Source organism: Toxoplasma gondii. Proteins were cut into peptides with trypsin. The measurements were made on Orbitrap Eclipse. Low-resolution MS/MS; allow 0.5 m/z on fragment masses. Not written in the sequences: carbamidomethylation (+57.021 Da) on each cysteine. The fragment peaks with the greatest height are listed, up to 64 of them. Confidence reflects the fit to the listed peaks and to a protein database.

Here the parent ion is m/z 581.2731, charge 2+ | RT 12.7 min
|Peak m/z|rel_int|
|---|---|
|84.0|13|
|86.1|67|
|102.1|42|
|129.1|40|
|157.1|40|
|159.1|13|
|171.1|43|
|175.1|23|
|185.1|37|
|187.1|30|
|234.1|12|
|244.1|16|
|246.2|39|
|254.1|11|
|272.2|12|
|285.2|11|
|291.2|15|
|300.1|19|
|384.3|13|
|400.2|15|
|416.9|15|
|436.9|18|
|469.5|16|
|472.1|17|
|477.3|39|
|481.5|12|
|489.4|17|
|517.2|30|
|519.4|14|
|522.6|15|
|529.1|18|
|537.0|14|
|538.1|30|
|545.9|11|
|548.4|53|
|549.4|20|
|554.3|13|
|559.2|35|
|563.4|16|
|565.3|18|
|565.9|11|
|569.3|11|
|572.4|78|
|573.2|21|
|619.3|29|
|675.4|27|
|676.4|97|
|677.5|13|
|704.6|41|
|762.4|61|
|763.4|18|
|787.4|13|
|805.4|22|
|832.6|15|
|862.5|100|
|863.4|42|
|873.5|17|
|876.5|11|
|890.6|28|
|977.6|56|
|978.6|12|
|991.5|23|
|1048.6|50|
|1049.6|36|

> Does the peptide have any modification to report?
No.

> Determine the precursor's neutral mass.
Applying (m/z − 1.00728) × 2 yields 1160.532 Da.

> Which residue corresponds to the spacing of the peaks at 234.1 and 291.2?
Gap: 57.1 | Match: glycine (G) | Residue mass: 57.0

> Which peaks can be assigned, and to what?
ion	m/z
y2 +SK	234.1
y3 +G	291.2
y5 +GE	477.3
y6 +A	548.4
y7 +A	619.3
y8 +G	676.4
y9 +E	805.4
y10 +G	862.5
y11 +E	991.5
y12 +G	1048.6
b2 +LG	171.1
b3 +E	300.1
y1-H2O	129.1
y9-H2O	787.4
a3	272.2
parent-H2O 2+	572.4
y6 M+1	549.4
y8 M+1	677.5
y10 M+1	863.4
y12 M+1	1049.6

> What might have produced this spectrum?
LGEGEGAAGEGSK
Match probability: 99%

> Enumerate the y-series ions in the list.
y2, y3, y5, y6, y7, y8, y9, y10, y11 and y12.

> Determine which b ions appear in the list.
b2 and b3.

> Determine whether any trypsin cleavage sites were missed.
Count: 0.

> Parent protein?
Phospholipase, patatin family protein (TGME49_212130, S8EWW8), residues 437 to 449.